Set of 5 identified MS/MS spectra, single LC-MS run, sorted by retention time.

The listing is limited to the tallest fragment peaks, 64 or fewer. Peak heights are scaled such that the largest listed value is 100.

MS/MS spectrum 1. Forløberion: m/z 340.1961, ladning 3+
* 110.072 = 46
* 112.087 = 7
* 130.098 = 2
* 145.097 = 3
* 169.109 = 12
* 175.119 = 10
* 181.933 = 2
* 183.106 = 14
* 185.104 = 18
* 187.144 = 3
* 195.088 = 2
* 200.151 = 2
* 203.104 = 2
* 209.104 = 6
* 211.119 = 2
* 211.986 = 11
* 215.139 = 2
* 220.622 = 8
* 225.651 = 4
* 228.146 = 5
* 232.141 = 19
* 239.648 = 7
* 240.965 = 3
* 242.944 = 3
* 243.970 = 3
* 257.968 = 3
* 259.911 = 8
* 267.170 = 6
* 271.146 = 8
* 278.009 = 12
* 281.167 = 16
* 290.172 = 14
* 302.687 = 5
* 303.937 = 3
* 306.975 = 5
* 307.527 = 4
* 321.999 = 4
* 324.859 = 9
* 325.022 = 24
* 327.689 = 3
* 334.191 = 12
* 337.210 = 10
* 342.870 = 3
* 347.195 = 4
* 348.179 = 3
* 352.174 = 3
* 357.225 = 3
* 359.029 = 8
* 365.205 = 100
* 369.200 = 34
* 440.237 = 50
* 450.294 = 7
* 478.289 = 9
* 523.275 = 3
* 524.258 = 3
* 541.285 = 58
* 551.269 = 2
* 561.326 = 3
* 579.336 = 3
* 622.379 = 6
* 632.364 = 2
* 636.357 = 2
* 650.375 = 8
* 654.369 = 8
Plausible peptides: {"RAHLTAHGR": "firm, 99%"}
Precursor mass error: +8.3 ppm
Share of listed intensity explained: 78%
Matched peaks: imm. H = 110.07, imm. R-NH3 = 112.09, y1 = 175.12, b3++ = 183.11, y3++ = 185.10, int(LT-CO) = 187.14, int(HG) = 195.09, a2 = 200.15, int(AH) = 209.10, b2-NH3 = 211.12, int(LT) = 215.14, y4++ = 220.62, b2 = 228.15, y2 = 232.14, b4++ = 239.65, y5++ = 271.15, b5-H2O++ = 281.17, b5++ = 290.17, y6++ = 327.69, prec-H2O+++ = 334.19, a3 = 337.21, b3-H2O = 347.20, b3-NH3 = 348.18, y3-NH3 = 352.17, b3 = 365.21, y3 = 369.20, y4 = 440.24, a4 = 450.29, b4 = 478.29, y5-H2O = 523.28, y5-NH3 = 524.26, y5 = 541.29, b5-H2O = 561.33, b5 = 579.34, a6 = 622.38, b6-H2O = 632.36, y6-H2O = 636.36, b6 = 650.38, y6 = 654.37

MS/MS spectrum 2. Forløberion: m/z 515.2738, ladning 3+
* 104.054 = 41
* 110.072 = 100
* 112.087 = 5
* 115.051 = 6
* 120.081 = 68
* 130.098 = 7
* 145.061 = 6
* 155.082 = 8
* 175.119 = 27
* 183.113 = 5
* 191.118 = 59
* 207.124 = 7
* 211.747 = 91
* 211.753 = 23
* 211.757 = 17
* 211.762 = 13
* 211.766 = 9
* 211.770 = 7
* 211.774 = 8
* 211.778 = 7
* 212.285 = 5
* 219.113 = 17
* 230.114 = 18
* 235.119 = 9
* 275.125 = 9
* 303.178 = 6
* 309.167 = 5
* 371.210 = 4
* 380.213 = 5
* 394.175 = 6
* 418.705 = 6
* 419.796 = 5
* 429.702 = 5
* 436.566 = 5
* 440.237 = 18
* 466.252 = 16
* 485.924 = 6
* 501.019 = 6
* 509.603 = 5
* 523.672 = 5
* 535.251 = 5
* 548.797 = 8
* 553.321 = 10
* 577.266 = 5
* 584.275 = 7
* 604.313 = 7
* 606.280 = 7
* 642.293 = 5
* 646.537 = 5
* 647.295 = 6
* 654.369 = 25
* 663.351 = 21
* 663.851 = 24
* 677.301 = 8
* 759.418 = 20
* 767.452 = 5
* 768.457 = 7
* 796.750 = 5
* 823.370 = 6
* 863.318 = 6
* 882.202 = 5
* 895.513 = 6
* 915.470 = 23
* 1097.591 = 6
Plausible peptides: {"AFTQNSQLTLHQR": "firm, 99%"}
Precursor mass error: +6.0 ppm
Share of listed intensity explained: 47%
Matched peaks: imm. H = 110.07, imm. R-NH3 = 112.09, imm. F = 120.08, y1 = 175.12, a2 = 191.12, b2 = 219.11, int(TQ) = 230.11, y2 = 303.18, y3 = 440.24, y9++ = 548.80, y4 = 553.32, y10-NH3++ = 604.31, y5 = 654.37, y11++ = 663.35, y11++ isotope = 663.85, y6 = 767.45, y7 = 895.51

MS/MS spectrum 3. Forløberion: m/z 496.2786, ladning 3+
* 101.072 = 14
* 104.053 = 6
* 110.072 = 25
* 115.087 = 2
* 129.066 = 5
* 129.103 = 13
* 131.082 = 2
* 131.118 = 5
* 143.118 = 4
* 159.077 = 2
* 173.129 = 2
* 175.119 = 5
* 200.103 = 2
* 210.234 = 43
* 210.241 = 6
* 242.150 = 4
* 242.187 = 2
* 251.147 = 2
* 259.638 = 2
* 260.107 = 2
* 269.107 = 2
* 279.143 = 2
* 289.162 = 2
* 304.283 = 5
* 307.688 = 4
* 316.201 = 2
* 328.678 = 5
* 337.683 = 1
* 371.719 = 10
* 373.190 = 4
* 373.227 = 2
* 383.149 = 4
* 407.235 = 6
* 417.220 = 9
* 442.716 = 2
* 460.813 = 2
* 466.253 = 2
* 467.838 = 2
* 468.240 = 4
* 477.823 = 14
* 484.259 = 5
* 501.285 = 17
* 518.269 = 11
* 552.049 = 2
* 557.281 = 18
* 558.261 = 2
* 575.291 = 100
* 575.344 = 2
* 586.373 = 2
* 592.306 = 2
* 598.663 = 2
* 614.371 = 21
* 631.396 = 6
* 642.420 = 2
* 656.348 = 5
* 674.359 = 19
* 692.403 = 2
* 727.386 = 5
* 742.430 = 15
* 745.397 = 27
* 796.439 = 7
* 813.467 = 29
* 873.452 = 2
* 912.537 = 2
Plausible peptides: {"KLMQIQAVGTQNR": "firm, 99%"}
Precursor mass error: +3.6 ppm
Share of listed intensity explained: 70%
Matched peaks: imm. Q = 101.07, imm. M = 104.05, int(GT-CO) = 131.08, int(GT) = 159.08, y1 = 175.12, int(QA) = 200.10, int(QI) = 242.15, b2 = 242.19, b4++ = 251.15, y4++ = 259.64, int(MQ) = 260.11, y5-H2O++ = 279.14, y2 = 289.16, b5++ = 307.69, y6-H2O++ = 328.68, y6++ = 337.68, b6++ = 371.72, int(LMQ) = 373.19, b3 = 373.23, b7++ = 407.24, y3 = 417.22, b4-NH3 = 484.26, b4 = 501.29, y4 = 518.27, y5-H2O = 557.28, y5-NH3 = 558.26, y5 = 575.29, a5 = 586.37, b5 = 614.37, y6-H2O = 656.35, y6 = 674.36, y7-H2O = 727.39, b6 = 742.43, y7 = 745.40, b7-NH3 = 796.44, b7 = 813.47, y8 = 873.45, b8 = 912.54

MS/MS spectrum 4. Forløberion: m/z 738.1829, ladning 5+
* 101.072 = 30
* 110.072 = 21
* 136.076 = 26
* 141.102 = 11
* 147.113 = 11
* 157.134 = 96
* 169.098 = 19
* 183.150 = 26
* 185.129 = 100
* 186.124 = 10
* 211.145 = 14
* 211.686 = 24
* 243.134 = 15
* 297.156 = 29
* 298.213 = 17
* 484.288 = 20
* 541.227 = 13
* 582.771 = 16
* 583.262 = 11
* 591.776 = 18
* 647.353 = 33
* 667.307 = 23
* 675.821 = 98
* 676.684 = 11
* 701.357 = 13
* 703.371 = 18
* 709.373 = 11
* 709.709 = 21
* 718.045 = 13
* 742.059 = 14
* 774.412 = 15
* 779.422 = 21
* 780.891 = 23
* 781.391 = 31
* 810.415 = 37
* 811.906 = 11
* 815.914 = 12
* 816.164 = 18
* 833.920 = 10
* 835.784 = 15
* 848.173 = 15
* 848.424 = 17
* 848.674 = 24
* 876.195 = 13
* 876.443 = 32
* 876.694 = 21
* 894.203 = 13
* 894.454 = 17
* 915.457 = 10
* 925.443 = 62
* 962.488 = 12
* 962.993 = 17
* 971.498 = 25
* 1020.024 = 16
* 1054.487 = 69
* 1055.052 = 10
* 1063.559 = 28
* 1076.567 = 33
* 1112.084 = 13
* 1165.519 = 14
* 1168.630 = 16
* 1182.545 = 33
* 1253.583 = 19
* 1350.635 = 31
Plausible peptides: {"LALEQQQWLHAHHPLHSVPLPAQEDYYSHLK picked at isotope +1": "good, 90%"}
Share of listed intensity explained: 71%
Matched peaks: imm. Q = 101.07, imm. H = 110.07, imm. Y = 136.08, int(PA-CO) = 141.10, y1 = 147.11, a2 = 157.13, int(PA) = 169.10, int(PL-CO) = 183.15, b2 = 185.13, int(PL) = 211.15, int(LE) = 243.13, int(PAQ) = 297.16, b3 = 298.21, y4 = 484.29, int(PAQED) = 541.23, y9-H2O++ = 582.77, y9-NH3++ = 583.26, y9++ = 591.78, y5 = 647.35, y11-NH3++ = 667.31, y11++ = 675.82, b18+++ = 709.37, b18+++ isotope = 709.71, b20+++ = 779.42, y13++ = 780.89, y13++ isotope = 781.39, y6 = 810.42, y7 = 925.44, y8 = 1054.49, b18-NH3++ = 1055.05, b18++ = 1063.56, b19++ = 1112.08, y9-NH3 = 1165.52, b20++ = 1168.63, y9 = 1182.55, y10 = 1253.58, y11 = 1350.64

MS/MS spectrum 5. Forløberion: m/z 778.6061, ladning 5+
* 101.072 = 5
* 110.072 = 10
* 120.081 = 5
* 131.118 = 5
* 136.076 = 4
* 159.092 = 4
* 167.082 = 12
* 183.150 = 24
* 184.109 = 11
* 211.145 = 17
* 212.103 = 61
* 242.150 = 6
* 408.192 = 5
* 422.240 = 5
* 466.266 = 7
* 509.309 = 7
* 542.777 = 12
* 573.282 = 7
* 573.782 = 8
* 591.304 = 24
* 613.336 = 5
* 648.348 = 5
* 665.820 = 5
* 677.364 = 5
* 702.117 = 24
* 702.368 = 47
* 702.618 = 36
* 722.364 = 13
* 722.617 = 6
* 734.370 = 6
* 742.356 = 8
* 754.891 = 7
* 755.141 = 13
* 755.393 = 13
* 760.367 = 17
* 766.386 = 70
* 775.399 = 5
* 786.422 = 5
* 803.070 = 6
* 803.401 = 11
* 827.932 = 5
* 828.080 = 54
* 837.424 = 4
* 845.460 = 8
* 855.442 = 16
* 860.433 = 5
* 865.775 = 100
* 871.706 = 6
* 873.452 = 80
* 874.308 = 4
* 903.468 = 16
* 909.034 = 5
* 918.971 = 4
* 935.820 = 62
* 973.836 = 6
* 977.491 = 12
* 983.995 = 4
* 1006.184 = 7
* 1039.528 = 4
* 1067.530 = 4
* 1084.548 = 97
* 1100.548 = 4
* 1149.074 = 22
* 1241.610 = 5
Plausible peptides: {"FPYPPGTLPNPLLGQPPHEHEMLRHPVFGTPYPR": "good, 90%"}
Precursor mass error: +5.6 ppm
Share of listed intensity explained: 69%
Matched peaks: imm. Q = 101.07, imm. H = 110.07, imm. F = 120.08, imm. Y = 136.08, int(LP-CO) = 183.15, int(PN-CO) = 184.11, int(LP) = 211.15, int(PN) = 212.10, b3 = 408.19, int(LPNP) = 422.24, int(PPGTL) = 466.27, int(PLLGQ) = 509.31, b7-H2O = 742.36, b7 = 760.37, y19+++ = 766.39, y21+++ = 828.08, y7 = 837.42, a8 = 845.46, b8-H2O = 855.44, y22+++ = 865.78, b8 = 873.45, y23+++ = 903.47, y15++ = 918.97, y24+++ = 935.82, y25+++ = 973.84, y26+++ = 1006.18, b10-NH3 = 1067.53, b10 = 1084.55, y18++ = 1100.55, y19++ = 1149.07, y21++ = 1241.61

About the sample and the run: Origin (species): Homo sapiens. Sample details: strain: U2OS; material: cells; extract: SUMO-modified peptides enriched; method: Q Exactive HF, fractionated; fraction: fraction 6. Proteolysis: trypsin. Acquired with HCD fragmentation.